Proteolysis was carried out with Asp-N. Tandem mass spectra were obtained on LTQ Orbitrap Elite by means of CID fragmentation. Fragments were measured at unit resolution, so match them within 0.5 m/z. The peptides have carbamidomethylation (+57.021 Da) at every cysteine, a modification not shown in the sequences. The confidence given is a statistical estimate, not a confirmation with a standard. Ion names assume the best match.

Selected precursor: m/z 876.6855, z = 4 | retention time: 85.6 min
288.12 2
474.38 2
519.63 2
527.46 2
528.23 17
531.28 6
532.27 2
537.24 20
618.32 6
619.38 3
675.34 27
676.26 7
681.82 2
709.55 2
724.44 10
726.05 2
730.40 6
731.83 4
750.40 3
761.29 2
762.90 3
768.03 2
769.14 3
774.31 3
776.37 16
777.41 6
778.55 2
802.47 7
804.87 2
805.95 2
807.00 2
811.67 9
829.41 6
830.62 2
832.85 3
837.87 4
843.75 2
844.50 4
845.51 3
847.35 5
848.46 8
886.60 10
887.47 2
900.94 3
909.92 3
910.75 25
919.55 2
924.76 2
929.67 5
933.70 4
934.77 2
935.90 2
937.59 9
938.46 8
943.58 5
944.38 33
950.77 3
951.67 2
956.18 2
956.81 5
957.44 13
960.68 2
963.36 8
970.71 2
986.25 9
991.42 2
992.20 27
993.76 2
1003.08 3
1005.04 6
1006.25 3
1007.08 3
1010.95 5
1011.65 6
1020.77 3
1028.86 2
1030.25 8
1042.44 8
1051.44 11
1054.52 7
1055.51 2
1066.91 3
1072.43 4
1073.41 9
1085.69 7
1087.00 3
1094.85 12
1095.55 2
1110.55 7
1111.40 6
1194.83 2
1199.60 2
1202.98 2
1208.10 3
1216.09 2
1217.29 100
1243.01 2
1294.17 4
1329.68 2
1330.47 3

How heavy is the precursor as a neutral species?
3502.713 Da, where the mass equals 4 times (m/z − 1.00728).

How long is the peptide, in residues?
It has 34 residues.

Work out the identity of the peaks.
288.12 → y2
474.38 → y4
531.28 → y5
532.27 → y5 M+1
537.24 → y12++
618.32 → y6
619.38 → y6 M+1
675.34 → y7
676.26 → y7 M+1
776.37 → y8
777.41 → y8 M+1
811.67 → b22+++
847.35 → y9
886.60 → y19++ or b25+++
1042.44 → b19-H2O++ or b19-NH3++
1051.44 → b19++
1094.85 → b20++

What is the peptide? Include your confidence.
DEPVEFLGKVETHNHPTAVSPFPGAATGSGGEIR, very high